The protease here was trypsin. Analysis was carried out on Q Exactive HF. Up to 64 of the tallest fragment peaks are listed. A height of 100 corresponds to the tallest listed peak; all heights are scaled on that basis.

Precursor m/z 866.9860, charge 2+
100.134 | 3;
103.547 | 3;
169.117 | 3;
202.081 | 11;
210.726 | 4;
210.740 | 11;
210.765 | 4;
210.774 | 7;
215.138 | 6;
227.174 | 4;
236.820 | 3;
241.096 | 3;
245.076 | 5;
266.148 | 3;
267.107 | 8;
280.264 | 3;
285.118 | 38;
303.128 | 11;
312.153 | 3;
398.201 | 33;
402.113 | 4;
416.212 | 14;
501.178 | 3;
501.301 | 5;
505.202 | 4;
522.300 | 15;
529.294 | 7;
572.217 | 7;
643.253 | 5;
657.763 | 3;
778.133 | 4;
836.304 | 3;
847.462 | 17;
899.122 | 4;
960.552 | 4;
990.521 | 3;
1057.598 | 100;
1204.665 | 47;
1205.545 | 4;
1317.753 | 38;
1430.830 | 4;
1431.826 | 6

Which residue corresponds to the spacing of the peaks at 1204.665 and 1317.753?
A residue mass of 113.084, that of leucine or isoleucine (L/I), matches the observed gap of 113.088.

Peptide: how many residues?
Residue count: 15.

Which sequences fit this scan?
NSTIIFPLPIDFISR
Confidence: 0.99
Could also be: none close

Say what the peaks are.
202.081 (b(2)), 215.138 (internal-TI), 227.174 (internal-II), 285.118 (b(3)-H2O), 303.128 (b(3)), 398.201 (b(4)-H2O), 416.212 (b(4)), 501.301 (a(5)), 522.300 (y(4)), 529.294 (b(5)), 847.462 (y(7)), 960.552 (y(8)), 1057.598 (y(9)), 1204.665 (y(10)), 1317.753 (y(11)), 1430.830 (y(12)), 1431.826 (y(12) isotope)

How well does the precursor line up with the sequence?
Against the calculated m/z of 866.9853, the error is +0.9 ppm.

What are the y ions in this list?
y4, y7, y8, y9, y10, y11 and y12.

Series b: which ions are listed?
b2, b3, b4 and b5.